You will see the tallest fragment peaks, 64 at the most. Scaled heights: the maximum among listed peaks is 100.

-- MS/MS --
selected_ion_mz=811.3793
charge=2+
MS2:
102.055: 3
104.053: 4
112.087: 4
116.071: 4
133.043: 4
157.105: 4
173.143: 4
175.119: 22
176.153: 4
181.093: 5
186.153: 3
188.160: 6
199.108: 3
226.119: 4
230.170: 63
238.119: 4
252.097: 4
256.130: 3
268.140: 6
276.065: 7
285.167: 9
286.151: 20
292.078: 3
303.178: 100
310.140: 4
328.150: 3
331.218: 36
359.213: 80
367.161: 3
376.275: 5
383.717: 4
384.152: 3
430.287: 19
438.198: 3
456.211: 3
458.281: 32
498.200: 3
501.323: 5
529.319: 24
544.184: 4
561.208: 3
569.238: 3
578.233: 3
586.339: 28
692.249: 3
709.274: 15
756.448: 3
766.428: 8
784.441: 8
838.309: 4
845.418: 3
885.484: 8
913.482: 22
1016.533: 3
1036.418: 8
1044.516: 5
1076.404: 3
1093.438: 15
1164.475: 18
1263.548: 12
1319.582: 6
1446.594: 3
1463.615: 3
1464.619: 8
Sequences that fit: {"[TMT6plex]-EVAGPTEMC[Carbamidomethyl]DQR": "99%"}
PTMs: a TMT 6/10/11-plex tag on the N-terminus and carbamidomethylation on C9 | Molecular formula: C62[13C]4H109N18[15N]O24S2 | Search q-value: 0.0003 | Organism: Homo sapiens
Peak labels: y1 175.119, y2 303.178, y4 578.233, y5 709.274, y8 1036.418, y9 1093.438, y10 1164.475, y11 1263.548, b1 359.213, b2 458.281, b3 529.319, b4 586.339, b6 784.441, b7 913.482, b8 1044.516, b10 1319.582, y2-H2O 285.167, y2-NH3 286.151, y4-NH3 561.208, y5-NH3 692.249, y9-NH3 1076.404, b6-H2O 766.428, a1 331.218, a2 430.287, a3 501.323, a6 756.448, a7 885.484, a8 1016.533, internal PT 199.108, internal AGP 226.119, internal GPT-H2O 238.119, internal GPT 256.130, internal C[Carbamidomethyl]D 276.065, internal MC[Carbamidomethyl] 292.078, internal PTE-H2O 310.140, internal PTE 328.150, immonium E 102.055, immonium M 104.053, immonium R-NH3 112.087, immonium C(cam) 133.043, tag ion 230.170

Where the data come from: The origin of the sample is Homo sapiens. The sample: material: secretome (cell culture supernatant). Proteins were cut into peptides with trypsin. Measurements were performed with Q Exactive as the instrument.